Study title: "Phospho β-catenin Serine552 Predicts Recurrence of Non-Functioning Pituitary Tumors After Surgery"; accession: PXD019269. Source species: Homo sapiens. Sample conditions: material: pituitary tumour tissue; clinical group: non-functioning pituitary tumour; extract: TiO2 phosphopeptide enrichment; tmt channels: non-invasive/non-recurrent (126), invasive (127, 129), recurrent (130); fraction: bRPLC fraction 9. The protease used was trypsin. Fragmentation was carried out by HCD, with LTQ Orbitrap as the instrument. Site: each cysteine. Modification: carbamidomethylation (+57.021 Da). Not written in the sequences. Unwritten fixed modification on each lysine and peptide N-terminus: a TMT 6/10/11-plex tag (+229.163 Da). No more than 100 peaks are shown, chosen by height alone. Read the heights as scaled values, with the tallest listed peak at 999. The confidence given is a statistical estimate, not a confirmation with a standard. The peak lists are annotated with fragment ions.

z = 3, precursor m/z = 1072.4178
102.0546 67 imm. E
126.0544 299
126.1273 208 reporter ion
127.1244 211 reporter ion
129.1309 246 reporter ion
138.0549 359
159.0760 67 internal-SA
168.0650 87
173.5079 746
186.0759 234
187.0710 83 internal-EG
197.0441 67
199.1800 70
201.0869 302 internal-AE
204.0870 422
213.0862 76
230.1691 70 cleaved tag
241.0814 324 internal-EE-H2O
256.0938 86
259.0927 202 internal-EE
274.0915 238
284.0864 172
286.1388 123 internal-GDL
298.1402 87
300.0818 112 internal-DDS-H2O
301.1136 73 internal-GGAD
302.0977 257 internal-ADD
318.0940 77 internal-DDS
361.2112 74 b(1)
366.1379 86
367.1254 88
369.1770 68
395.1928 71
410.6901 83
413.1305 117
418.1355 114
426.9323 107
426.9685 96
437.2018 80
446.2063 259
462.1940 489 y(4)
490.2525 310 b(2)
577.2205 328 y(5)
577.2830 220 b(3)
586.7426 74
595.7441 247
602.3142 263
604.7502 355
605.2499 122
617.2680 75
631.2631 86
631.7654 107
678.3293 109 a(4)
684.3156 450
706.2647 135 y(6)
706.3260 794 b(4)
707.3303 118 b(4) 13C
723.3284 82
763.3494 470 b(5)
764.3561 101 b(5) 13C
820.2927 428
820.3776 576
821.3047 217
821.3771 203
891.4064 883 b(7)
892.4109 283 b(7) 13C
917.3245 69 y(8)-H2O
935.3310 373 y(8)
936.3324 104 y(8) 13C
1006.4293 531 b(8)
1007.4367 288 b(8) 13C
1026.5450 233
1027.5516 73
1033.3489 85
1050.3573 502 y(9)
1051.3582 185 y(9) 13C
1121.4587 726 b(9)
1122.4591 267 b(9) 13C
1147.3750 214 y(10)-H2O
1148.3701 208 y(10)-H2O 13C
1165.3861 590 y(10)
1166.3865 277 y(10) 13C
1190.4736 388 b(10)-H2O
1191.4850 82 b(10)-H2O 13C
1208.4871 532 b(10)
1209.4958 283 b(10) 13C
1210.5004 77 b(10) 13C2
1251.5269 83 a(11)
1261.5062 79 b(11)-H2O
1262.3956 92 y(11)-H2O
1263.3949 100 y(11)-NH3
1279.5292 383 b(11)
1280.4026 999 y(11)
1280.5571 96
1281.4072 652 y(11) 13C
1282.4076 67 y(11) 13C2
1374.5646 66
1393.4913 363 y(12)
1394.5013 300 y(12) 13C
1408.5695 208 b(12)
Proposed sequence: MESEGGADDSAEEGDLLDDDDNEDRGDD
Match probability: 0.99
Mods: only the fixed ones
Molecular formula: C120[13C]4H188N33[15N]O64S
Monoisotopic mass: 3214.2327 Da
Matched intensity: 66%
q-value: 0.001
Neutral mass: 3214.232 Da
Cleavage: one end was not made by the enzyme
Residues whose order the peaks leave open: G6-A7, E13-L16, D21-N22, R25-D28